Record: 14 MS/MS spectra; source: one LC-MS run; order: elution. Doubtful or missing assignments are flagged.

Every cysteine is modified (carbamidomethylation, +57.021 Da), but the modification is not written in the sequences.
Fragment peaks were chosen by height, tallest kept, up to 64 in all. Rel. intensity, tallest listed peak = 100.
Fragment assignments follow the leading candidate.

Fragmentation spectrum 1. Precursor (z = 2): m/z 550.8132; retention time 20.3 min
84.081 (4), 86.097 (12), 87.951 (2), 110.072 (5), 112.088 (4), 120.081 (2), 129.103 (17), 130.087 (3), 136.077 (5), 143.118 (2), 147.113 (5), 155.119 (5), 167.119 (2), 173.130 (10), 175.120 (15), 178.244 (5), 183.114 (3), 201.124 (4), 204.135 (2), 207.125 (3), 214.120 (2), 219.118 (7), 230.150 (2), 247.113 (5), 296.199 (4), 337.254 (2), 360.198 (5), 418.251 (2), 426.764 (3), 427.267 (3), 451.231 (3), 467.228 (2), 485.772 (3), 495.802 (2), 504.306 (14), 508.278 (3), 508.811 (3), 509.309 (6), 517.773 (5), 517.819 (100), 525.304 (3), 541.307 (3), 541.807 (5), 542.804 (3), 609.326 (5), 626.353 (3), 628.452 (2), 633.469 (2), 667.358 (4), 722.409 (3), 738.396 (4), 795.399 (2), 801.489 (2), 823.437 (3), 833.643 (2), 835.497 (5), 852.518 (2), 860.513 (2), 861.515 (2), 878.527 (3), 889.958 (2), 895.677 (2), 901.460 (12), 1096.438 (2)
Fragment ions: 86.097 (Imm-L/I) | 110.072 (Imm-H) | 112.088 (Imm-R-NH3) | 175.120 (y(1)) | 183.114 (b(2)-CH4SO) | 219.118 (a(2)) | 247.113 (b(2)) | 296.199 (b(3)-CH4SO) | 360.198 (b(3)) | 418.251 (y(7)-NH3²⁺) | 426.764 (y(7)²⁺) | 427.267 (y(7)²⁺ 13C) | 508.278 (y(4)-NH3) | 517.819 (prec-CH4SO²⁺) | 525.304 (y(4)) | 541.307 (prec-NH3²⁺) | 541.807 (prec-NH3²⁺ 13C) | 609.326 (y(5)-NH3) | 626.353 (y(5)) | 722.409 (y(6)-NH3) | 835.497 (y(7)-NH3) | 852.518 (y(7)) | 860.513 (b(8)-CH4SO) | 861.515 (b(8)-CH4SO 13C)
Top candidate: M[Oxidation]VLITGHRR isolated at M+2 (prob. 90%)
Intensity explained: 57% | Residues the ladder does not order: M1-V2, G6-R8

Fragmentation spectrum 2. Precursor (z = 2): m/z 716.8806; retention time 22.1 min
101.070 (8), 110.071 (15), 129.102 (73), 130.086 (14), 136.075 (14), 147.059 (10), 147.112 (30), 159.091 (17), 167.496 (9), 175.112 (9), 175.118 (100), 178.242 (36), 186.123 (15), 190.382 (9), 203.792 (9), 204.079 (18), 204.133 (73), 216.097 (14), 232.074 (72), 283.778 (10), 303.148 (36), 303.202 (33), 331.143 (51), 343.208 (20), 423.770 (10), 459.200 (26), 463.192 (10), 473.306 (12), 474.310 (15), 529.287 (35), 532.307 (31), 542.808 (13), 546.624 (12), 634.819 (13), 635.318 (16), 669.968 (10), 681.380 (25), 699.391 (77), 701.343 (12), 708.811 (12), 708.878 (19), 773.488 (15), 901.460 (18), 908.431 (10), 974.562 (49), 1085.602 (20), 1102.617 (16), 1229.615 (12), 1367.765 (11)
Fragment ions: 101.070 (Imm-Q) | 129.102 (y(1)-H2O) | 130.086 (y(1)-NH3) | 147.059 (a(1)) | 147.112 (y(1)) | 186.123 (y(2)-H2O) | 204.079 (a(2)) | 204.133 (y(2)) | 216.097 (int. QS) | 232.074 (b(2)) | 303.148 (a(3)) | 303.202 (y(3)) | 331.143 (b(3)) | 459.200 (b(4)) | 532.307 (y(5)) | 542.808 (y(10)-H2O²⁺) | 634.819 (b(12)-H2O²⁺) | 635.318 (b(12)-NH3²⁺) | 773.488 (y(7)) | 901.460 (b(8)) | 974.562 (y(9)) | 1102.617 (y(10))
Top candidate: [Carbamyl]-MGVQSNKITQVGK (prob. 85%); else something else (prob. 15%)
Intensity explained: 54% | Residues the ladder does not order: M1-G2, S5-N6, K7-I8, T9-Q10

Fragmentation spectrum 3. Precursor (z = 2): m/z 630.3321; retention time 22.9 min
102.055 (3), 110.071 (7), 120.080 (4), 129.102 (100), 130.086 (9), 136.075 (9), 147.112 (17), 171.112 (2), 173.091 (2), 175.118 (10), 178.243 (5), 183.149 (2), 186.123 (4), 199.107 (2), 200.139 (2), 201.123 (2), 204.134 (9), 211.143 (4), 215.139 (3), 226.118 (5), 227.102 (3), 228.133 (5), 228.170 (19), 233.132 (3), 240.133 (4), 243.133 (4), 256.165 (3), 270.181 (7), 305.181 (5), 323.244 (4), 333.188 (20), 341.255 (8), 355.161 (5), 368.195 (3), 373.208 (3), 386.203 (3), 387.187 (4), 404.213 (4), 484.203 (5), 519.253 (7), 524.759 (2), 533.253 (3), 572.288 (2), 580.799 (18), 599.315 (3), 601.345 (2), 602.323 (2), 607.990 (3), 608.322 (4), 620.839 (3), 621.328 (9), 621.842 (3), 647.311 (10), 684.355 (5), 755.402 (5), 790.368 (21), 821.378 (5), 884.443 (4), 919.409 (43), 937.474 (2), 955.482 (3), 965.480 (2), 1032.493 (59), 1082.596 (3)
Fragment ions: 102.055 (Imm-E) | 175.118 (y(1)) | 211.143 (b(2)-NH3) | 215.139 (int. IE-CO) | 228.170 (b(2)) | 243.133 (int. IE) | 323.244 (b(3)-H2O) | 333.188 (y(3)) | 341.255 (b(3)) | 519.253 (y(5)) | 572.288 (y(10)-NH3²⁺) | 580.799 (y(10)²⁺) | 621.328 (prec-H2O²⁺) | 647.311 (y(6)) | 790.368 (y(7)) | 919.409 (y(8)) | 1032.493 (y(9))
Top candidate: VKIEE[Methyl]QADGTR (prob. 90%)
Intensity explained: 45% | Residues the ladder does not order: A7-D8, G9-T10

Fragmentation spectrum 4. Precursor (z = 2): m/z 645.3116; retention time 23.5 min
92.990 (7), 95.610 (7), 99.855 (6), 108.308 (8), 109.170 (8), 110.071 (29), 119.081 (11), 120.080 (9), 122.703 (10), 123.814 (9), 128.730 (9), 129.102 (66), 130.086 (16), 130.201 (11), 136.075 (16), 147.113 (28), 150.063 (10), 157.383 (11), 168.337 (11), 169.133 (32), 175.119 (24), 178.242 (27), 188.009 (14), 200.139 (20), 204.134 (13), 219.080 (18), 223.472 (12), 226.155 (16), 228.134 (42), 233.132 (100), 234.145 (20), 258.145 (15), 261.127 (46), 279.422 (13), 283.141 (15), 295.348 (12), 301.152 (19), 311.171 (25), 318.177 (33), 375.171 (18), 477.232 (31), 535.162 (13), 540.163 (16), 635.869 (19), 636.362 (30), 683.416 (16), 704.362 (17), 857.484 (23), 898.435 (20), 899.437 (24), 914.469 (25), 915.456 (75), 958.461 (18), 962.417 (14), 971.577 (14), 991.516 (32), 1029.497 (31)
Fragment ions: 129.102 (y(1)-H2O) | 130.086 (y(1)-NH3) | 147.113 (y(1)) | 233.132 (a(2)) | 234.145 (y(2)) | 261.127 (b(2)) | 311.171 (b(3)-CH4SO) | 375.171 (b(3)) | 477.232 (y(4)) | 704.362 (y(6)) | 898.435 (y(8)-NH3) | 915.456 (y(8)) | 1029.497 (y(9))
Top candidate: M[Oxidation]INPNNINQ[Deamidated]SK (prob. 55%); else M[Oxidation]INPNNIN[Deamidated]QSK (prob. 40%)
The fragments leave the site open.

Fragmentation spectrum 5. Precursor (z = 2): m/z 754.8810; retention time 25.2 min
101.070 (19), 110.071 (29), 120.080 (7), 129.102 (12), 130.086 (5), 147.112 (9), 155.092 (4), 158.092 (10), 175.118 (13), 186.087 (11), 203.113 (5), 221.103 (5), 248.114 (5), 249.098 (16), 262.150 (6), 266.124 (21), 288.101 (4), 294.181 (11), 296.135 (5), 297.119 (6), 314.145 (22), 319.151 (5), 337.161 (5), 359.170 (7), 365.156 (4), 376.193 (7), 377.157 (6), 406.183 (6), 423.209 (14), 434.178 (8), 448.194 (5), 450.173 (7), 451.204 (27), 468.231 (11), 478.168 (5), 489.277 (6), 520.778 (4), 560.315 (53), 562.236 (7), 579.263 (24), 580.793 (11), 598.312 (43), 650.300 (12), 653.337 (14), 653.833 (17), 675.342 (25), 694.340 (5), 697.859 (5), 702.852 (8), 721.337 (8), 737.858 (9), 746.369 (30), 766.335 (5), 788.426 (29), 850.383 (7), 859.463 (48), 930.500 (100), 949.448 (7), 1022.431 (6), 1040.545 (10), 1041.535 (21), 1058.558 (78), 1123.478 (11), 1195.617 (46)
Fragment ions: 101.070 (Imm-Q) | 110.071 (Imm-H) | 158.092 (a(2)) | 175.118 (y(1)) | 186.087 (b(2)) | 262.150 (y(2)) | 266.124 (int. QH) | 296.135 (b(3)-H2O) | 297.119 (b(3)-NH3) | 314.145 (b(3)) | 337.161 (int. AQH) | 359.170 (y(3)-NH3) | 376.193 (y(3)) | 423.209 (a(4)) | 434.178 (b(4)-NH3) | 451.204 (b(4)) | 489.277 (y(4)) | 520.778 (y(10)-H2O²⁺) | 560.315 (y(5)) | 562.236 (b(5)-NH3) | 579.263 (b(5)) | 598.312 (y(11)²⁺) | 650.300 (b(6)) | 653.337 (y(12)-H2O²⁺) | 653.833 (y(12)-NH3²⁺) | 675.342 (y(6)) | 697.859 (y(13)²⁺) | 721.337 (b(7)) | 746.369 (prec-NH3²⁺) | 788.426 (y(7)) | 859.463 (y(8)) | 930.500 (y(9)) | 949.448 (b(9)) | 1040.545 (y(10)-H2O) | 1041.535 (y(10)-NH3) | 1058.558 (y(10)) | 1195.617 (y(11))
Top candidate: NAQHQAALDALNSR (prob. 99%)
Intensity explained: 80% | Peptide ends: one end was not made by the enzyme | Residues the ladder does not order: none

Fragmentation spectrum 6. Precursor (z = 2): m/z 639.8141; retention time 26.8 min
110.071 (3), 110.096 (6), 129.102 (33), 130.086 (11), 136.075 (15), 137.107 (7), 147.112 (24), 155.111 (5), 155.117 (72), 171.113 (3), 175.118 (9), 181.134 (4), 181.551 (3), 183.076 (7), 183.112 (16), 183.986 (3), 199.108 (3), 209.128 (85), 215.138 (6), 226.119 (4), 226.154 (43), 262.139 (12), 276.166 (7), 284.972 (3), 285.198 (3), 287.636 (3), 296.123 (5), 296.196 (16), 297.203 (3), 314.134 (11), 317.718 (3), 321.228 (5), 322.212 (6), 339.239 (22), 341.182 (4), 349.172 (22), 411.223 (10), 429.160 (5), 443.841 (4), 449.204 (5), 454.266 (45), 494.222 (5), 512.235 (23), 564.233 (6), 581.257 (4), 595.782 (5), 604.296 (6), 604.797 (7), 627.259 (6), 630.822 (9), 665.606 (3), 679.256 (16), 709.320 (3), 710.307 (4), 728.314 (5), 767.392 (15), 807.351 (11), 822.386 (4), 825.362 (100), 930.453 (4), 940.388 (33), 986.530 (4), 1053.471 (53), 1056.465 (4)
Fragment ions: 129.102 (y(1)-H2O) | 130.086 (y(1)-NH3) | 136.075 (Imm-Y) | 147.112 (y(1)) | 171.113 (int. PT-CO) | 199.108 (int. PT) | 209.128 (b(2)-NH3) | 226.154 (b(2)) | 262.139 (y(2)) | 276.166 (b(5)²⁺) | 314.134 (y(5)²⁺) | 321.228 (b(3)-H2O) | 322.212 (b(3)-NH3) | 339.239 (b(3)) | 349.172 (y(3)) | 429.160 (int. DPTD) | 454.266 (b(4)) | 494.222 (y(4)-H2O) | 512.235 (y(4)) | 564.233 (int. PTDYS) | 627.259 (y(5)) | 679.256 (int. PTDYSD) | 728.314 (y(6)) | 767.392 (b(7)) | 807.351 (y(7)-H2O) | 825.362 (y(7)) | 930.453 (b(8)) | 940.388 (y(8)) | 1053.471 (y(9))
Top candidate: [Delta:H(2)C(2)]-AKLDPTDYSDK (prob. 85%); else something else (prob. 15%)
Intensity explained: 71% | Residues the ladder does not order: A1-K2

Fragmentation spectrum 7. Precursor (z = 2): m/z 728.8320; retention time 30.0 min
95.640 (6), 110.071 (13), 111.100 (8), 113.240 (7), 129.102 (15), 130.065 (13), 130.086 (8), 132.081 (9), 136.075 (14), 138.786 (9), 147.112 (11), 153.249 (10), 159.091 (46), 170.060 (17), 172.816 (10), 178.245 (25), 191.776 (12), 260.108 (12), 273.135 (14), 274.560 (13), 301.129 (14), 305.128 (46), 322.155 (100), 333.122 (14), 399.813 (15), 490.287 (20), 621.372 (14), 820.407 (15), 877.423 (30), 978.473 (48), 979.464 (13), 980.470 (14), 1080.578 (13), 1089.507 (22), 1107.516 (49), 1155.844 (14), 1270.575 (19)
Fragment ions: no ion series assigned
Top candidate: no reliable match

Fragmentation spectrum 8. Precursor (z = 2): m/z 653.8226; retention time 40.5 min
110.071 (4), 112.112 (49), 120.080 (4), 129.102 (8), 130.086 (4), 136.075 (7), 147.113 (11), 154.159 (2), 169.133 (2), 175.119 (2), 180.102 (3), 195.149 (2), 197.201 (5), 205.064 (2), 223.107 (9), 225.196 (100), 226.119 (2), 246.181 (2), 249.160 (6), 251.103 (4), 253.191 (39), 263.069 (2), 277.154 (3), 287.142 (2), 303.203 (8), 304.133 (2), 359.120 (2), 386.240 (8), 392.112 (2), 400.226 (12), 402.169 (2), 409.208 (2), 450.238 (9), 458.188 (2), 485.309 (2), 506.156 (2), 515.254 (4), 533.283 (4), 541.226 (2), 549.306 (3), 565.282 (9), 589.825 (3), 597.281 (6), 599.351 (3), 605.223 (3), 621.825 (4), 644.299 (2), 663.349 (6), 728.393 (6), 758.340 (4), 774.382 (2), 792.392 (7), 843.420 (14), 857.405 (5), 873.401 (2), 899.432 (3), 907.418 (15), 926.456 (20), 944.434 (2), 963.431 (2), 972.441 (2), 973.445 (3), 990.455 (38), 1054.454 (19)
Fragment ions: 129.102 (y(1)-H2O) | 130.086 (y(1)-NH3) | 147.113 (y(1)) | 246.181 (y(2)) | 303.203 (y(3)) | 386.240 (y(4)-CH4SO) | 400.226 (b(3)) | 450.238 (y(4)) | 485.309 (y(5)-CH4SO) | 515.254 (b(4)) | 549.306 (y(5)) | 599.351 (y(6)-CH4SO) | 621.825 (prec-CH4SO²⁺) | 644.299 (b(5)) | 663.349 (y(6)) | 728.393 (y(7)-CH4SO) | 758.340 (b(6)) | 774.382 (y(7)-H2O) | 792.392 (y(7)) | 843.420 (y(8)-CH4SO) | 857.405 (b(7)) | 907.418 (y(8))
Top candidate: [Acetyl]-LLMDENVM[Oxidation]GVK (prob. 85%); else something else (prob. 15%)
Intensity explained: 27% | Residues the ladder does not order: L1-M3

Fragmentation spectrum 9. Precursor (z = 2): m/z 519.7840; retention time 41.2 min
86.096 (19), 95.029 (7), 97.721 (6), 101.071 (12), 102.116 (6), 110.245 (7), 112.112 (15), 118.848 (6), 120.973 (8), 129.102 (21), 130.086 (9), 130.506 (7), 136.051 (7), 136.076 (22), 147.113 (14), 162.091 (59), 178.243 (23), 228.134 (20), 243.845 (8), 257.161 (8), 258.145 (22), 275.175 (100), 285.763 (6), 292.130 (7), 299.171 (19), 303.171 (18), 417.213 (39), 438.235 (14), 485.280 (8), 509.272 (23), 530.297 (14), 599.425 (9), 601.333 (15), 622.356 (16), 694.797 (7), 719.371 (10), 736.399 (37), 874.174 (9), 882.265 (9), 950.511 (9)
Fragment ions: 86.096 (Imm-L/I) | 101.071 (Imm-Q) | 112.112 (a(1)) | 129.102 (y(1)-H2O) | 130.086 (y(1)-NH3) | 136.076 (Imm-Y) | 147.113 (y(1)) | 228.134 (int. NL) | 257.161 (y(2)-H2O) | 258.145 (y(2)-NH3) | 275.175 (y(2)) | 292.130 (int. YQ) | 299.171 (int. NLA) | 303.171 (b(2)) | 417.213 (b(3)) | 438.235 (y(3)) | 509.272 (y(4)) | 530.297 (b(4)) | 601.333 (b(5)) | 622.356 (y(5)) | 719.371 (y(6)-NH3) | 736.399 (y(6))
Top candidate: [Delta:H(2)C(2)]-LYNLAYQK (prob. 45%); else [Delta:H(2)C(2)]-LYNIAYQK (prob. 45%)
The sequence fits with Ile and with Leu.

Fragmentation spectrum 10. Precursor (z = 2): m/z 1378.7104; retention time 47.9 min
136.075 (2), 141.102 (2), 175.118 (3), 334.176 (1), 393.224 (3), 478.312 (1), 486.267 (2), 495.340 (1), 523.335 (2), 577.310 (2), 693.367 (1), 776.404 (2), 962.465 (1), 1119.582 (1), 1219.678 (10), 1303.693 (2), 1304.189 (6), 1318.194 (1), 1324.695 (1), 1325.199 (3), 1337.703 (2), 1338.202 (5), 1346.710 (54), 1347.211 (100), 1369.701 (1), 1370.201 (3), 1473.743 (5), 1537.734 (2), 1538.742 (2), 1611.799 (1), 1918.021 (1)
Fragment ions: 136.075 (Imm-Y) | 175.118 (y(1)) | 393.224 (b(3)-NH3) | 495.340 (a(4)) | 523.335 (b(4)) | 693.367 (y(6)) | 776.404 (y(7)-CH4SO) | 962.465 (y(9)-CH4SO) | 1219.678 (b(11)) | 1346.710 (prec-CH4SO²⁺) | 1347.211 (prec-CH4SO²⁺ 13C) | 1369.701 (prec-H2O²⁺) | 1370.201 (prec-NH3²⁺) | 1473.743 (y(15)-CH4SO) | 1537.734 (y(15)) | 1538.742 (y(15) 13C)
Top candidate: [Delta:H(2)C(2)]-RLNIPVGLTNDANAAAIGEM[Oxidation]QYGVAR (prob. 35%); else something else (prob. 65%)

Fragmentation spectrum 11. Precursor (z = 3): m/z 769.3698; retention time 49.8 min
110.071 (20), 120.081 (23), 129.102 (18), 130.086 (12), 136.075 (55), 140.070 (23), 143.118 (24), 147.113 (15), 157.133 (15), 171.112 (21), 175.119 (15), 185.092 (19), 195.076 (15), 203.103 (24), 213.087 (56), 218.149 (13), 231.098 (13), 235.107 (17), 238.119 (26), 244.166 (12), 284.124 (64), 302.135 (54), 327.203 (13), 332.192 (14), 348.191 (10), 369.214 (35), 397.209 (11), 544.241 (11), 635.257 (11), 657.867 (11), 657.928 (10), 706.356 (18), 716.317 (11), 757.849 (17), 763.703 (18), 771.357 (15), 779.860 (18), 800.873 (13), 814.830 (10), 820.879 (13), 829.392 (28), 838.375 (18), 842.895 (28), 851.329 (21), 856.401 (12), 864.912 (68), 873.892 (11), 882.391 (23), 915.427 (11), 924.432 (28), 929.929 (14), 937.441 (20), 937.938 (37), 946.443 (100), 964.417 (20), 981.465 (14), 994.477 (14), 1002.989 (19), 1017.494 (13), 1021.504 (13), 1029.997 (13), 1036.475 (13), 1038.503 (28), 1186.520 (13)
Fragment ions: 129.102 (y(1)-H2O) | 130.086 (y(1)-NH3) | 136.075 (Imm-Y) | 143.118 (int. AV-CO) | 147.113 (y(1)) | 171.112 (int. AV) | 203.103 (a(2)) | 213.087 (b(2)-H2O) | 218.149 (y(2)) | 231.098 (b(2)) | 235.107 (int. YA) | 284.124 (b(3)-H2O) | 302.135 (b(3)) | 332.192 (y(3)) | 348.191 (int. AIY) | 397.209 (b(4)-H2O) | 706.356 (y(6)) | 763.703 (prec-NH3³⁺) | 771.357 (y(14)-NH3²⁺) | 779.860 (y(14)²⁺) | 820.879 (y(15)-NH3²⁺) | 829.392 (y(15)²⁺) | 856.401 (y(16)-NH3²⁺) | 864.912 (y(16)²⁺) | 937.441 (y(17)-H2O²⁺) | 937.938 (y(17)-NH3²⁺) | 946.443 (y(17)²⁺) | 994.477 (y(18)-NH3²⁺) | 1002.989 (y(18)²⁺) | 1029.997 (y(19)-NH3²⁺) | 1038.503 (y(19)²⁺)
Top candidate: ETAIYAVGTSLVIEDCTINAK, carrying a potassium ion in place of a proton (+37.956 Da) at an undetermined site (prob. 90%)

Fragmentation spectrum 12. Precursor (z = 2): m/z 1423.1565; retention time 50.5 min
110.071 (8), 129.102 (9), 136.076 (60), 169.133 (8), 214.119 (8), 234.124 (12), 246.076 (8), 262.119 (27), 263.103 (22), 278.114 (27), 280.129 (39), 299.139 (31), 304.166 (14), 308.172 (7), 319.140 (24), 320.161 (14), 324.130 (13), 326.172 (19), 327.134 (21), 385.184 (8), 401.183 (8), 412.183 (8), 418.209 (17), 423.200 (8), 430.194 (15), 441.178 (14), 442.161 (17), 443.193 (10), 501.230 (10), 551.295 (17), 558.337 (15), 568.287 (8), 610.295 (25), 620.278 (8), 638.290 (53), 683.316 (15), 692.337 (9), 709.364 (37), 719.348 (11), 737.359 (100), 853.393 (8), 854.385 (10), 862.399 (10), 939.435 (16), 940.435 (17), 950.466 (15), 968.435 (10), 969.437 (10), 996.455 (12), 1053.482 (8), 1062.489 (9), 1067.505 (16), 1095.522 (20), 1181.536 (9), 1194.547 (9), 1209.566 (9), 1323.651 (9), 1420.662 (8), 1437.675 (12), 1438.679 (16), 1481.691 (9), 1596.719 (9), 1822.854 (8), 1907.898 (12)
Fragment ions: 110.071 (Imm-H) | 136.076 (Imm-Y) | 262.119 (y(2)-H2O) | 263.103 (y(2)-NH3) | 280.129 (y(2)) | 304.166 (int. FGV) | 308.172 (int. AHV) | 319.140 (int. NFG) | 320.161 (int. GVY) | 324.130 (int. DAH) | 412.183 (b(4)-H2O) | 418.209 (int. NFGV) | 423.200 (int. DAHV) | 430.194 (b(4)) | 441.178 (int. YYN) | 443.193 (y(3)) | 501.230 (b(5)) | 610.295 (a(6)) | 620.278 (b(6)-H2O) | 638.290 (b(6)) | 709.364 (a(7)) | 719.348 (b(7)-H2O) | 737.359 (b(7)) | 854.385 (b(16)²⁺) | 1194.547 (b(11))
Top candidate: ADKDAHVWGVN[Deamidated]LDGNNINFGVYYNF isolated at M+2 (prob. 80%); else ADKDAHVWGVNLDGNN[Deamidated]INFGVYYNF isolated at M+2 (prob. 5%); else something else (prob. 15%)

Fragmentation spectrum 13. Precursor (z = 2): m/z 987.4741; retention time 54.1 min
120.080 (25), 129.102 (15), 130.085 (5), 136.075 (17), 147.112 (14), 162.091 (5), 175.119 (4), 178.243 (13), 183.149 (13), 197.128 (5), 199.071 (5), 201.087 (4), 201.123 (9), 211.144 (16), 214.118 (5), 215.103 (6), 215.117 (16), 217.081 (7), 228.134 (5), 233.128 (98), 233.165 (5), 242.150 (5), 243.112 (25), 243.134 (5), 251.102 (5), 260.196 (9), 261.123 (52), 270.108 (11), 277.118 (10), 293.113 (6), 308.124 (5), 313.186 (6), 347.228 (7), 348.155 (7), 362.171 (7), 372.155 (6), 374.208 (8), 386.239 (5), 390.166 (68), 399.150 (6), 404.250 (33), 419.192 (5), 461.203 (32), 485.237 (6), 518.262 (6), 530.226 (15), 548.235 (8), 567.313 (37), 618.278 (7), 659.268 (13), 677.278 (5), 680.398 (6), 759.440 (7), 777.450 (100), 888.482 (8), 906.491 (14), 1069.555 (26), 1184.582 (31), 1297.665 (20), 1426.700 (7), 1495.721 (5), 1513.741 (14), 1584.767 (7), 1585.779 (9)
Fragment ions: 120.080 (Imm-F) | 129.102 (y(1)-H2O) | 130.085 (y(1)-NH3) | 136.075 (Imm-Y) | 147.112 (y(1)) | 183.149 (int. PL-CO) | 199.071 (int. SE-H2O) | 201.087 (int. EA) | 201.123 (int. SL) | 211.144 (int. PL) | 217.081 (int. SE) | 233.128 (a(2)) | 243.112 (b(2)-H2O) | 243.134 (int. EL) | 260.196 (y(2)) | 261.123 (b(2)) | 277.118 (int. FE) | 293.113 (int. YE) | 308.124 (int. YGS) | 347.228 (y(3)) | 348.155 (int. FEA) | 362.171 (a(3)) | 372.155 (b(3)-H2O) | 374.208 (int. PLY) | 386.239 (y(4)-H2O) | 390.166 (b(3)) | 404.250 (y(4)) | 461.203 (b(4)) | 518.262 (int. PLYGS) | 530.226 (b(5)-H2O) | 548.235 (b(5)) | 567.313 (y(5)) | 659.268 (b(6)-H2O) | 677.278 (b(6)) | 680.398 (y(6)) | 759.440 (y(7)-H2O) | 777.450 (y(7)) | 888.482 (y(8)-H2O) | 906.491 (y(8)) | 1069.555 (y(9)) | 1184.582 (y(10)) | 1297.665 (y(11)) | 1426.700 (y(12)) | 1495.721 (y(13)-H2O) | 1513.741 (y(13)) | 1584.767 (y(14)) | 1585.779 (y(14) 13C)
Top candidate: [Acetyl]-AFEASELDYEPLYGSLK (prob. 85%); else something else (prob. 15%)
Intensity explained: 88% | Residues the ladder does not order: A1-F2

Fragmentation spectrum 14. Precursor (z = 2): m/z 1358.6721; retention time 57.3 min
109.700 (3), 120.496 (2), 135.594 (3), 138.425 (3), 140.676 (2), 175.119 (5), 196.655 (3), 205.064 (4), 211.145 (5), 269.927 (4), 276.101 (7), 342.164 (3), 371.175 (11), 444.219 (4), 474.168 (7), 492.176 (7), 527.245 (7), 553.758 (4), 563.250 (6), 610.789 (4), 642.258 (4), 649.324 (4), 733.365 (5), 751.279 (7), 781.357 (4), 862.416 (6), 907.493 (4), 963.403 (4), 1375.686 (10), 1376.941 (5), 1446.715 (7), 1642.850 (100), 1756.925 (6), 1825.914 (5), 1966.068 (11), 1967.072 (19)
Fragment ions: 175.119 (y(1)) | 205.064 (b(2)) | 211.145 (int. PL) | 276.101 (b(3)) | 371.175 (int. CPL) | 474.168 (b(5)-H2O) | 492.176 (b(5)) | 527.245 (b(6)-CH4SO) | 733.365 (y(6)) | 751.279 (b(7)) | 862.416 (y(7)) | 1375.686 (y(12)) | 1446.715 (y(13)) | 1642.850 (y(15)) | 1966.068 (y(18)) | 1967.072 (y(18) 13C)
Top candidate: M[Oxidation]GATDVCPLIPVAGITLEECAE[Methyl]LAR (prob. 35%); else something else (prob. 65%)

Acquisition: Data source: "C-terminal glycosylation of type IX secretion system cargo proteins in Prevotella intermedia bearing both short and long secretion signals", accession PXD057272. Organism: Prevotella intermedia ATCC 25611 = DSM 20706. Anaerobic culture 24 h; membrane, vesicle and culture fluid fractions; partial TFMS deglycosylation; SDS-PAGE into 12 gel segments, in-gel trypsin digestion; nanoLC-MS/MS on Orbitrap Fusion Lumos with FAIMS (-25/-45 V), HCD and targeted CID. Conditions of this sample: strain: ATCC 25611; medium: brain-heart infusion and tryptic soy broth with hemin, vitamin K and cysteine; time: 24 h growth. The peptides result from digestion with trypsin. Measurements were performed with Orbitrap Fusion Lumos as the instrument.